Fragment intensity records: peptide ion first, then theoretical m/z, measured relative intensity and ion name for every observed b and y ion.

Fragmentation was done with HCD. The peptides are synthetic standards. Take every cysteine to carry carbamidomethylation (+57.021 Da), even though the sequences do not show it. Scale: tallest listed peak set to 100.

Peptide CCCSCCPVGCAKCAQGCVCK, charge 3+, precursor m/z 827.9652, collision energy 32
	mz 307.1435, abundance 95, id y2
	mz 321.0686, abundance 100, id b2
	mz 555.7463, abundance 44, id y9 2+
	mz 568.1312, abundance 47, id b4
	mz 699.7909, abundance 42, id y12 2+
	mz 797.8515, abundance 82, id y14 2+
	mz 877.8668, abundance 55, id y15 2+
	mz 982.3903, abundance 83, id y8
	mz 1001.3981, abundance 83, id y17 2+
	mz 1081.4135, abundance 54, id y18 2+
	mz 1110.4852, abundance 56, id y9
	mz 1398.5745, abundance 78, id y12

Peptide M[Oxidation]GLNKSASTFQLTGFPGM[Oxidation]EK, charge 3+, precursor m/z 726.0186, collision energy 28
	mz 147.1128, abundance 8, id y1
	mz 205.0641, abundance 6, id b2
	mz 289.1361, abundance 5, id y5 2+
	mz 318.1482, abundance 13, id b3
	mz 432.1911, abundance 4, id b4
	mz 453.7211, abundance 6, id b9 2+
	mz 480.2122, abundance 7, id y4
	mz 527.2553, abundance 13, id b10 2+
	mz 560.2861, abundance 7, id b5
	mz 577.2650, abundance 100, id y5
	mz 591.2846, abundance 50, id b11 2+
	mz 647.3181, abundance 4, id b6
	mz 647.8267, abundance 18, id b12 2+
	mz 698.3505, abundance 15, id b13 2+
	mz 718.3552, abundance 25, id b7
	mz 724.3334, abundance 22, id y6
	mz 726.8612, abundance 73, id b14 2+
	mz 781.3549, abundance 75, id y7
	mz 805.3873, abundance 11, id b8
	mz 882.4026, abundance 79, id y8
	mz 906.4349, abundance 20, id b9
	mz 995.4866, abundance 37, id y9
	mz 1053.5034, abundance 15, id b10
	mz 1123.5452, abundance 7, id y10
	mz 1181.5619, abundance 11, id b11

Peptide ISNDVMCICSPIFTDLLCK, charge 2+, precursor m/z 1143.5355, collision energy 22
	mz 307.1435, abundance 22, id y2
	mz 529.2617, abundance 25, id b5
	mz 648.3385, abundance 7, id y5
	mz 660.3021, abundance 27, id b6
	mz 749.3862, abundance 23, id y6
	mz 820.3328, abundance 9, id b7
	mz 896.4546, abundance 32, id y7
	mz 933.4169, abundance 32, id b8
	mz 986.4560, abundance 12, id y16 2+
	mz 1043.4774, abundance 11, id y17 2+
	mz 1086.9934, abundance 10, id y18 2+
	mz 1093.4475, abundance 9, id b9
	mz 1106.5914, abundance 65, id y9
	mz 1180.4795, abundance 8, id b10
	mz 1193.6234, abundance 45, id y10
	mz 1353.6542, abundance 100, id y11
	mz 1390.6163, abundance 23, id b12
	mz 1466.7382, abundance 37, id y12
	mz 1537.6848, abundance 7, id b13
	mz 1626.7688, abundance 50, id y13
	mz 1757.8093, abundance 35, id y14

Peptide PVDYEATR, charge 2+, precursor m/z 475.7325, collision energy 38
	mz 175.1190, abundance 23, id y1
	mz 197.1284, abundance 16, id b2
	mz 276.1666, abundance 4, id y2
	mz 312.1554, abundance 19, id b3
	mz 320.1585, abundance 1, id y5 2+
	mz 347.2037, abundance 24, id y3
	mz 475.2187, abundance 2, id b4
	mz 476.2463, abundance 15, id y4
	mz 604.2613, abundance 1, id b5
	mz 639.3097, abundance 66, id y5
	mz 675.2985, abundance 1, id b6
	mz 754.3366, abundance 100, id y6
	mz 853.4050, abundance 49, id y7

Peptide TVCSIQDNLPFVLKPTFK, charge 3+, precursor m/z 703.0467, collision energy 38
	mz 147.1128, abundance 12, id y1
	mz 201.1234, abundance 40, id b2
	mz 294.1812, abundance 24, id y2
	mz 361.1540, abundance 22, id b3
	mz 416.7682, abundance 2, id y7 2+
	mz 448.1860, abundance 4, id b4
	mz 490.3024, abundance 2, id y8 2+
	mz 492.2816, abundance 100, id y4
	mz 538.8288, abundance 10, id y9 2+
	mz 561.2701, abundance 2, id b5
	mz 595.3708, abundance 1, id y10 2+
	mz 620.3766, abundance 29, id y5
	mz 689.3287, abundance 1, id b6
	mz 733.4607, abundance 18, id y6
	mz 804.3557, abundance 1, id b7
	mz 832.5291, abundance 14, id y7
	mz 979.5975, abundance 9, id y8
	mz 1031.4827, abundance 1, id b9
	mz 1076.6503, abundance 36, id y9
	mz 1189.7344, abundance 2, id y10
	mz 1303.7772, abundance 2, id y11
	mz 1418.8042, abundance 3, id y12
	mz 1546.8628, abundance 1, id y13

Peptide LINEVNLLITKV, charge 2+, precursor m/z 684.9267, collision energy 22
	mz 118.0863, abundance 1, id y1
	mz 227.1754, abundance 65, id b2
	mz 246.1812, abundance 31, id y2
	mz 341.2183, abundance 17, id b3
	mz 347.2289, abundance 51, id y3
	mz 460.3130, abundance 34, id y4
	mz 470.2609, abundance 21, id b4
	mz 569.3293, abundance 17, id b5
	mz 571.8426, abundance 27, id y10 2+
	mz 573.3970, abundance 16, id y5
	mz 626.3872, abundance 30, id b11 2+
	mz 628.3846, abundance 8, id y11 2+
	mz 683.3723, abundance 7, id b6
	mz 686.4811, abundance 7, id y6
	mz 796.4564, abundance 16, id b7
	mz 800.5240, abundance 36, id y7
	mz 899.5924, abundance 29, id y8
	mz 909.5404, abundance 20, id b8
	mz 1022.6245, abundance 22, id b9
	mz 1028.6350, abundance 16, id y9
	mz 1123.6721, abundance 14, id b10
	mz 1142.6780, abundance 100, id y10
	mz 1255.7620, abundance 3, id y11

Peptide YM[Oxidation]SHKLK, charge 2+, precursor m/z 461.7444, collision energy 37
	mz 147.1128, abundance 97, id y1
	mz 260.1969, abundance 44, id y2
	mz 263.1790, abundance 6, id y4 2+
	mz 306.6950, abundance 11, id y5 2+
	mz 311.1060, abundance 20, id b2
	mz 380.2127, abundance 16, id y6 2+
	mz 388.2918, abundance 65, id y3
	mz 398.1380, abundance 4, id b3
	mz 525.3508, abundance 33, id y4
	mz 535.1970, abundance 9, id b4
	mz 612.3828, abundance 100, id y5
	mz 663.2919, abundance 17, id b5
	mz 759.4182, abundance 27, id y6
	mz 776.3760, abundance 7, id b6

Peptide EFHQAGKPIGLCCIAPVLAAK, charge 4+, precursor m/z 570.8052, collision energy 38
	mz 147.1128, abundance 17, id y1
	mz 218.1499, abundance 20, id y2
	mz 289.1870, abundance 31, id y3
	mz 299.6998, abundance 20, id y6 2+
	mz 402.2711, abundance 38, id y4
	mz 414.1772, abundance 27, id b3
	mz 501.3395, abundance 11, id y5
	mz 504.7667, abundance 3, id b9 2+
	mz 533.2775, abundance 7, id b10 2+
	mz 542.2358, abundance 19, id b4
	mz 589.8195, abundance 17, id b11 2+
	mz 598.3923, abundance 100, id y6
	mz 613.2729, abundance 17, id b5
	mz 669.4294, abundance 38, id y7
	mz 669.8348, abundance 12, id b12 2+
	mz 749.8501, abundance 7, id b13 2+
	mz 782.5134, abundance 5, id y8
	mz 798.3893, abundance 8, id b7
	mz 942.5441, abundance 3, id y9
	mz 1008.5261, abundance 4, id b9
	mz 1065.5476, abundance 1, id b10
	mz 1178.6317, abundance 1, id b11

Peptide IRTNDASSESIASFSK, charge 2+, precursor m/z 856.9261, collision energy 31
	mz 147.1128, abundance 40, id y1
	mz 234.1448, abundance 100, id y2
	mz 270.1924, abundance 5, id b2
	mz 381.2133, abundance 45, id y3
	mz 468.2453, abundance 78, id y4
	mz 531.2465, abundance 25, id b10 2+
	mz 539.2824, abundance 65, id y5
	mz 587.7886, abundance 8, id b11 2+
	mz 600.3100, abundance 82, id b5
	mz 623.3071, abundance 18, id b12 2+
	mz 666.8231, abundance 6, id b13 2+
	mz 671.3471, abundance 18, id b6
	mz 739.3985, abundance 15, id y7
	mz 758.3792, abundance 23, id b7
	mz 845.4112, abundance 6, id b8
	mz 974.4537, abundance 30, id b9
	mz 1061.4858, abundance 39, id b10
	mz 1113.5422, abundance 48, id y11
	mz 1174.5698, abundance 42, id b11
	mz 1245.6069, abundance 54, id b12
	mz 1332.6390, abundance 42, id b13
	mz 1342.6121, abundance 6, id y13
	mz 1479.7074, abundance 31, id b14
	mz 1566.7395, abundance 22, id b15

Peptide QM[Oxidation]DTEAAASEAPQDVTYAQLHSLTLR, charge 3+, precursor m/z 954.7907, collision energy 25
	mz 175.1190, abundance 6, id y1
	mz 276.1013, abundance 12, id b2
	mz 288.2030, abundance 3, id y2
	mz 363.7165, abundance 2, id y6 2+
	mz 389.2507, abundance 7, id y3
	mz 391.1282, abundance 4, id b3
	mz 420.2585, abundance 2, id y7 2+
	mz 484.2878, abundance 2, id y8 2+
	mz 492.1759, abundance 4, id b4
	mz 502.3347, abundance 4, id y4
	mz 519.8063, abundance 4, id y9 2+
	mz 589.3668, abundance 14, id y5
	mz 601.3380, abundance 4, id y10 2+
	mz 621.2184, abundance 7, id b5
	mz 651.8619, abundance 7, id y11 2+
	mz 692.2556, abundance 11, id b6
	mz 701.3961, abundance 7, id y12 2+
	mz 726.4257, abundance 18, id y6
	mz 758.9095, abundance 5, id y13 2+
	mz 763.2927, abundance 11, id b7
	mz 822.9388, abundance 3, id y14 2+
	mz 834.3298, abundance 10, id b8
	mz 839.5098, abundance 8, id y7
	mz 871.4652, abundance 100, id y15 2+
	mz 906.9838, abundance 44, id y16 2+
	mz 921.3618, abundance 3, id b9
	mz 967.5684, abundance 13, id y8
	mz 971.5051, abundance 24, id y17 2+
	mz 1015.0211, abundance 72, id y18 2+
	mz 1038.6055, abundance 15, id y9
	mz 1050.4044, abundance 4, id b10
	mz 1050.5397, abundance 84, id y19 2+
	mz 1086.0582, abundance 44, id y20 2+
	mz 1121.4415, abundance 8, id b11
	mz 1121.5768, abundance 47, id y21 2+
	mz 1137.5026, abundance 4, id b21 2+
	mz 1186.0980, abundance 14, id y22 2+
	mz 1201.6688, abundance 9, id y10
	mz 1236.6219, abundance 6, id y23 2+
	mz 1294.1354, abundance 17, id y24 2+
	mz 1302.7164, abundance 20, id y11
	mz 1367.6531, abundance 2, id y25 2+
	mz 1401.7849, abundance 4, id y12
	mz 1516.8118, abundance 2, id y13
	mz 1644.8704, abundance 2, id y14
	mz 1741.9232, abundance 7, id y15

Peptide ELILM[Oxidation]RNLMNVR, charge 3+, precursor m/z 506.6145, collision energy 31
	mz 175.1190, abundance 63, id y1
	mz 243.1339, abundance 100, id b2
	mz 260.1390, abundance 1, id y4 2+
	mz 274.1874, abundance 2, id y2
	mz 356.2180, abundance 1, id b3
	mz 388.2303, abundance 14, id y3
	mz 443.7444, abundance 1, id b7 2+
	mz 451.7531, abundance 18, id y7 2+
	mz 519.2708, abundance 20, id y4
	mz 525.2708, abundance 43, id y8 2+
	mz 581.8128, abundance 75, id y9 2+
	mz 632.3549, abundance 4, id y5
	mz 694.8969, abundance 3, id y11 2+
	mz 746.3978, abundance 2, id y6
	mz 886.4815, abundance 1, id b7